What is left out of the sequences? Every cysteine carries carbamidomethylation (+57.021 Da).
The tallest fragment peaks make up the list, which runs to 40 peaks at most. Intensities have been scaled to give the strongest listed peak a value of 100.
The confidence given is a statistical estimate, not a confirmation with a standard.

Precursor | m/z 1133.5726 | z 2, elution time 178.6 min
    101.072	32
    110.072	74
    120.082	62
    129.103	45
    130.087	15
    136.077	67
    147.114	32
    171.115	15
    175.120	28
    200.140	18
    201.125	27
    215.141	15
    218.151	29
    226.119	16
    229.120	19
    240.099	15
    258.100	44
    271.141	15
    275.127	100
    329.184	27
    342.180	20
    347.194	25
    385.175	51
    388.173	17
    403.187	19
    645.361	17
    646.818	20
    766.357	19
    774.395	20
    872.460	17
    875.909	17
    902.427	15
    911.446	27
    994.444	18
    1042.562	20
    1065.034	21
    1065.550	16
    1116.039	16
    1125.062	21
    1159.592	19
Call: HHQTYVNNLNASIEQAVEAK
P(correct): 99%
Calculated monoisotopic mass: 2265.1138 Da | Precursor mass error: +7.4 ppm | Bond coverage: 12 of 19 | Observed mass: 2265.131 Da
Peak annotations: 101.072 (immonium Q); 110.072 (immonium H); 129.103 (y1-H2O+); 130.087 (y1-NH3+); 136.077 (immonium Y); 147.114 (y1+); 171.115 (internal-AV); 200.140 (y2-H2O+); 201.125 (y2-NH3+); 218.151 (y2+); 229.120 (internal-VE); 275.127 (b2+); 329.184 (y3-H2O+); 342.180 (internal-NNL); 347.194 (y3+); 385.175 (b3-H2O+); 403.187 (b3+); 645.361 (y6+); 646.818 (b11++); 766.357 (b6+); 774.395 (y7+); 902.427 (b16-NH3++); 994.444 (b8+); 1065.034 (y19++); 1125.062 (precursor-NH3++); 1159.592 (y11+)

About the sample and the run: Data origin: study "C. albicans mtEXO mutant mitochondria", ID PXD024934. This sample is of Candida albicans origin. The sample: material: isolated mitochondria; extract: FASP trypsin digest. Proteolysis: trypsin. Tandem mass spectra were obtained on LTQ Orbitrap Elite by means of HCD fragmentation.